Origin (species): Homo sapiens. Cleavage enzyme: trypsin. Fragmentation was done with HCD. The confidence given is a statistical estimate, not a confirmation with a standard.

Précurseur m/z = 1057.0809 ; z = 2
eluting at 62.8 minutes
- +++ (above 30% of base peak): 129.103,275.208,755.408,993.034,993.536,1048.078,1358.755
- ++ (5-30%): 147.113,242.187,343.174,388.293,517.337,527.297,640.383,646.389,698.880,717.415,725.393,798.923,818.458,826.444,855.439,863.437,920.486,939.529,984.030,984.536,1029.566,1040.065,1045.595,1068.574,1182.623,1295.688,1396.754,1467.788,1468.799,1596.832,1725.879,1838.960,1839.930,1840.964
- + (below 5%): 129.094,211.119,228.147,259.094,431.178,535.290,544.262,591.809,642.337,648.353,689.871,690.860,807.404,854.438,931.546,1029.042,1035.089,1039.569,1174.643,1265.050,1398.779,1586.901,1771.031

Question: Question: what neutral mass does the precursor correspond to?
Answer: Applying (m/z − 1.00728) × 2 yields 2112.147 Da.

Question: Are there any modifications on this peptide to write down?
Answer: None.

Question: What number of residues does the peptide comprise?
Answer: The peptide is 19 residues long.

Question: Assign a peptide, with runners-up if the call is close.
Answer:
  ARDAILDALENLTAEELKK	99%

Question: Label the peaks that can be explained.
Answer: 129.103: y1-H2O, 147.113: y1, 211.119: b2-NH3, 228.147: b2, 242.187: internal LK, 259.094: internal EE, 275.208: y2, 343.174: b3, 388.293: y3, 431.178: internal TAEE, 517.337: y4, 527.297: b5, 591.809: b11²⁺, 640.383: b6, 646.389: y5, 648.353: b12²⁺, 689.871: b13-H2O²⁺, 698.880: b13²⁺, 717.415: y6, 725.393: b14-H2O²⁺, 755.408: b7, 798.923: b15²⁺, 818.458: y7, 826.444: b8, 854.438: b16-H2O²⁺, 863.437: b16²⁺, 931.546: y8, 939.529: b9, 984.030: b18²⁺, 984.536: b18²⁺ iso1, 1045.595: y9, 1048.078: parent-H2O²⁺, 1068.574: b10, 1174.643: y10, 1182.623: b11, 1295.688: b12, 1358.755: y12, 1396.754: b13, 1467.788: b14, 1468.799: b14 iso1, 1596.832: b15, 1725.879: b16, 1838.960: b17

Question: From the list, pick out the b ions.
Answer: b2, b3, b5, b6, b7, b8, b9, b10, b11, b12, b13, b14, b15, b16, b17 and b18.

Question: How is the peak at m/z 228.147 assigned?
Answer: The signal at m/z 228.147 corresponds to b2, namely the first 2 residues (AR), charge 1+.

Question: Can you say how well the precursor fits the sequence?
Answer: The calculated m/z is 1057.0786, so the error is +2.2 ppm.

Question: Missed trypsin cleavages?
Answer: 2 in total, after R2 and K18.